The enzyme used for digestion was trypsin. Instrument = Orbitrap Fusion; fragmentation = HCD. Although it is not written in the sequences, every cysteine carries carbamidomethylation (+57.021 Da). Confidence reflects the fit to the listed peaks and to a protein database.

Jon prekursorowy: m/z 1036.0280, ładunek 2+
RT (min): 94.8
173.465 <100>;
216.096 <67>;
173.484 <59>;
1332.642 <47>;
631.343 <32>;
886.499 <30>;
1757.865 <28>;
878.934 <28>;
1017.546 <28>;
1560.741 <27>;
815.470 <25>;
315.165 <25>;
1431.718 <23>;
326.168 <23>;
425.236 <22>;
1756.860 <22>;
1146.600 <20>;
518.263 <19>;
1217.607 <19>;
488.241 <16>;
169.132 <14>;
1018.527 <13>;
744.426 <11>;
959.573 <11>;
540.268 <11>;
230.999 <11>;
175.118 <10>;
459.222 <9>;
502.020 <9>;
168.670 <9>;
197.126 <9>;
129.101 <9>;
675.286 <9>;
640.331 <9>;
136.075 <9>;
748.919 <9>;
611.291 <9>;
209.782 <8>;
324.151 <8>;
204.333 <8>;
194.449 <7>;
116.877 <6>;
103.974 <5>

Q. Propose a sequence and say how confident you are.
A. TNVPVEVDAEMAAILQNTR (99%)

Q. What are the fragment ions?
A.
ion	m/z
b2	216.096
y12	1332.642
y5	631.343
y8	886.499
y16 M+1	1757.865
y16++	878.934
y9	1017.546
y14	1560.741
y7	815.470
b3	315.165
y13	1431.718
internal PVE	326.168
internal VPVE	425.236
y16	1756.860
y10	1146.600
y4	518.263
y11	1217.607
internal VP-CO	169.132
y6	744.426
y1	175.118
internal VP	197.126
b6	640.331

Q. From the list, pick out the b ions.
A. b2, b3 and b6.

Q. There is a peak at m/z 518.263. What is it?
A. Assignment for m/z 518.263: y4, i.e. the last 4 residues (QNTR), charge 1+.